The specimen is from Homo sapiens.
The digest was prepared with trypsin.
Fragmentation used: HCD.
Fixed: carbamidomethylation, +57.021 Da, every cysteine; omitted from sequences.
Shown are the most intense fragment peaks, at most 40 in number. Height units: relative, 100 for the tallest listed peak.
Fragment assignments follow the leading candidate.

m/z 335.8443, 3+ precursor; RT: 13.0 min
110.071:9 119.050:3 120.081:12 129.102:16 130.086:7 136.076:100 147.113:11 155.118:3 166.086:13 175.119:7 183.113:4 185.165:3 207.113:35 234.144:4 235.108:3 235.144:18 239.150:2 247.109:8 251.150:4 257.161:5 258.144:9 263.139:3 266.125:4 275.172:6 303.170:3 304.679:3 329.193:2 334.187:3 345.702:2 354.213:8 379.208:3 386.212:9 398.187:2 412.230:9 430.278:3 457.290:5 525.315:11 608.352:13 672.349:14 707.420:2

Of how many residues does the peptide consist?
Residue count: 8.

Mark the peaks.
y1 = 147.113, y2 = 275.172, y3 = 412.230, y4 = 525.315, y5 = 672.349, y6++ = 386.212, b2 = 235.108, y1-H2O = 129.102, y1-NH3 = 130.086, y2-H2O = 257.161, y2-NH3 = 258.144, y5-CH4SO = 608.352, y6-CH4SO = 707.420, y6-CH4SO++ = 354.213, a2 = 207.113, int. YV-CO = 235.144, int. VM(ox) = 247.109, int. LH = 251.150, int. YV = 263.139, int. HQ = 266.125, int. LHQ = 379.208, int. M(ox)LH = 398.187, Imm-H = 110.071, Imm-Y = 136.076

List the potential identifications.
AYVM(ox)LHQK
Probability: 99%

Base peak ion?
Assignment for m/z 136.076: Imm-Y, i.e. the immonium ion of tyrosine.

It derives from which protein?
Zona pellucida-binding protein 1 (ZPBP, Q9BS86), residues 72 to 79.

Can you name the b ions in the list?
b2.